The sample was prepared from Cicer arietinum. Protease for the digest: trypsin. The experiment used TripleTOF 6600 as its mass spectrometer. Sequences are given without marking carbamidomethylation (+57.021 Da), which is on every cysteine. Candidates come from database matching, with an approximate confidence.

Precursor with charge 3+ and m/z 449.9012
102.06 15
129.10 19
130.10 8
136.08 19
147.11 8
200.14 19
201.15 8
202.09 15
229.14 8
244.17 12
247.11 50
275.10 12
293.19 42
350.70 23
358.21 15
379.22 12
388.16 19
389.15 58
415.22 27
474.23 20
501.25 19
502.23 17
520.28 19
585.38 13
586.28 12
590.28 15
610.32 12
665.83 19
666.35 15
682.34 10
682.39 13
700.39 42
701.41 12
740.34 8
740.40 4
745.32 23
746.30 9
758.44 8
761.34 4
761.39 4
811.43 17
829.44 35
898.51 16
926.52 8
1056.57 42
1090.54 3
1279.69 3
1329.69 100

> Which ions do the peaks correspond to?
147.11,y1
244.17,y2
358.21,y3
585.38,y5
293.19,y5^2
700.39,y6
350.70,y6^2
829.44,y7
415.22,y7^2
1056.57,y9
610.32,y10^2
129.10,y1-H2O
682.39,y6-H2O
811.43,y7-H2O
520.28,y9-NH3^2
275.10,b2-NH3
388.16,b3-H2O
389.15,b3-NH3
501.25,b4-H2O
502.23,b4-NH3
745.32,b6-H2O
746.30,b6-NH3
102.06,immonium E
136.08,immonium Y

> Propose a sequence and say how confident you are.
QYNIEDVKNPK
Reliability: 0.99
Runners-up: -

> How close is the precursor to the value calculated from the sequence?
Calc. m/z 449.9016, error -0.9 ppm.

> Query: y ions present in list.
y1, y2, y3, y5, y6, y7, y9 and y10.

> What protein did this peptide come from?
Selenium-binding protein 2-like (LOC101493856, A0A1S2YCQ6), residues 350 to 360.

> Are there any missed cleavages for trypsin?
Yes; the enzyme missed 1, after K8.